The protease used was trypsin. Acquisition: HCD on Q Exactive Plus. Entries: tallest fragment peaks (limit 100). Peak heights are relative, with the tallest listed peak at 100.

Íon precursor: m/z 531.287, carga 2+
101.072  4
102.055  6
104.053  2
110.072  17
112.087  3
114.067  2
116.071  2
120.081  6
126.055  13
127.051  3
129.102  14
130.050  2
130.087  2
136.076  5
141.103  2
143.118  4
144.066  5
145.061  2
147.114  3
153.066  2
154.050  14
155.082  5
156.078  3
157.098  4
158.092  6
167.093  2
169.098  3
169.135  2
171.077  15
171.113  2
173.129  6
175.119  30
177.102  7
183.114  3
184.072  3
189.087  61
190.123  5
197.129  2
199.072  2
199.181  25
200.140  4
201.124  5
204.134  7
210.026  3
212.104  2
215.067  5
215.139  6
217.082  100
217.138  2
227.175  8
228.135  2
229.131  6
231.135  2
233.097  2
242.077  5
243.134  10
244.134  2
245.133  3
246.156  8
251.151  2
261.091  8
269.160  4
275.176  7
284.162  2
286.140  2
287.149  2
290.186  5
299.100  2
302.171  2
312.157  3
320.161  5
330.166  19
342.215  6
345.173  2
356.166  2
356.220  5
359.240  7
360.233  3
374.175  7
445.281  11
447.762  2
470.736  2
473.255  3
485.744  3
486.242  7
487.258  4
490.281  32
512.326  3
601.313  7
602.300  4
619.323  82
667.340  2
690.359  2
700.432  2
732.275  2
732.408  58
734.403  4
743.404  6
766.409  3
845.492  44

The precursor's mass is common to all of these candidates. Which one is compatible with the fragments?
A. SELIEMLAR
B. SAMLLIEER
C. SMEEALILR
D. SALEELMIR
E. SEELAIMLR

Choice A (SELIEMLAR). The number of matched b and y ions is 9 for A, 1 for B, 1 for C, 1 for D and 3 for E.

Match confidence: almost certain
Annotation: {"217.082": "b2", "619.323": "y5", "189.087": "a2", "732.408": "y6", "845.492": "y7", "490.281": "y4", "175.119": "y1", "199.181": "internal LI-CO", "330.166": "b3", "243.134": "internal EL", "227.175": "internal LI", "246.156": "y2", "261.091": "internal EM", "374.175": "internal IEM", "601.313": "y5-H2O", "359.240": "y3", "102.055": "imm. E", "342.215": "y3-NH3", "158.092": "y1-NH3", "215.139": "internal EL-CO", "229.131": "y2-NH3", "356.220": "internal ELI", "487.258": "internal LIEM", "602.300": "y5-NH3", "245.133": "internal ML", "312.157": "b3-H2O", "473.255": "y4-NH3", "112.087": "imm. R-NH3", "233.097": "internal EM-CO", "199.072": "b2-H2O", "356.166": "internal IEM-H2O", "217.138": "internal ML-CO", "104.053": "imm. M", "302.171": "a3"}